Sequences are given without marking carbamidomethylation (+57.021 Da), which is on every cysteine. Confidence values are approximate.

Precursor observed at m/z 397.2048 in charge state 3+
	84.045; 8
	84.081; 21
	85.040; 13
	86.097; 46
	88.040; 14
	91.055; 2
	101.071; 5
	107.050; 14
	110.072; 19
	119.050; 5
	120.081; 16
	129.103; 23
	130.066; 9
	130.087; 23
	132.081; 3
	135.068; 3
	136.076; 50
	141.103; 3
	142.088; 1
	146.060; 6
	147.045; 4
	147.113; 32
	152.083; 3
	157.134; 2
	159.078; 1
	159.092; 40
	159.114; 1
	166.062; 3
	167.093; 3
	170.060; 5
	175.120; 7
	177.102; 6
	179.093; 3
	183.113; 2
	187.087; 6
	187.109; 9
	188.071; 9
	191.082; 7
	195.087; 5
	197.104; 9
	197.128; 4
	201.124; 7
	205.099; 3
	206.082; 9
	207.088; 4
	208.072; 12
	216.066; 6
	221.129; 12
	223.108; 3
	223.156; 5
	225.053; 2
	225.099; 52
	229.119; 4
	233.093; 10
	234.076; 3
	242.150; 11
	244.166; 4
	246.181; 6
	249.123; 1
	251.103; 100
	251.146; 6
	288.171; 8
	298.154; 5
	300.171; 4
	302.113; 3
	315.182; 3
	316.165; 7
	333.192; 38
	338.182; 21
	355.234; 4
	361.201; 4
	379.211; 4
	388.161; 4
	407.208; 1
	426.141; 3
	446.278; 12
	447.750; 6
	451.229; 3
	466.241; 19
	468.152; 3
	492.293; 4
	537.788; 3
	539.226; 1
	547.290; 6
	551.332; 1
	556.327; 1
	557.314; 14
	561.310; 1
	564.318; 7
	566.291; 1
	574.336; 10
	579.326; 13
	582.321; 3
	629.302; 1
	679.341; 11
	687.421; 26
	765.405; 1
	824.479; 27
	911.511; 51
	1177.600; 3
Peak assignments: y1 (147.113) | y2 (333.192) | y3 (446.278) | y4 (574.336) | y5 (687.421) | y6 (824.479) | y7 (911.511) | y8^2 (537.788) | y1-18 (129.103) | y1-17 (130.087) | y2-18 (315.182) | y2-17 (316.165) | y4-18 (556.327) | y4-17 (557.314) | y7-17^2 (447.750) | a1 (88.040) | a2 (251.103) | SH-28 internal (197.104) | SH-18 internal (207.088) | SH internal (225.099) | IQ internal (242.150) | IW internal (300.171) | SHI internal (338.182) | IQI internal (355.234) | HIQ internal (379.211) | YSH internal (388.161) | SHIQ internal (466.241) | HIQI internal (492.293) | Imm-Q-17 (84.045) | Imm-K-17 (84.081) | Imm-L/I (86.097) | Imm-Q (101.071) | Imm-H (110.072) | Imm-Y (136.076) | Imm-W (159.092)
Top candidate: DYSHIQIWK
Confidence: high
Close rivals: nothing close
PTMs: none | Matched intensity: 69% | Bonds covered: 8 of 8 | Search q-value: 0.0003 | From protein: NADP-dependent oxidoreductase domain-containing protein (SMACR_06811, A0A8S8ZJY3) | Measured neutral mass: 1188.593 Da | Residues the ladder does not order: none

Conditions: Sample: Sordaria macrospora. Mycelium ground in liquid nitrogen, lysed, SDS-denatured; biotinylated proteins enriched on Strep-Tactin Sepharose, short SDS-PAGE, in-gel trypsin digest, C18 StageTips; nanoLC C18 50 cm, Q Exactive HF, HCD, label-free quantification (MaxQuant). Experimental condition: material: mycelium; medium: Sordaria Westergaard's medium with 50 nM biotin and 40 mg/L arginine; time: 4 days growth; treatment: biotin boost 10 µM, 30 min; extract: biotin affinity purification (Strep-Tactin). The proteins had been digested by trypsin. Instrument for these spectra: Q Exactive HF. Processing: isotope clusters collapsed and converted to charge 1; other peaks left as measured.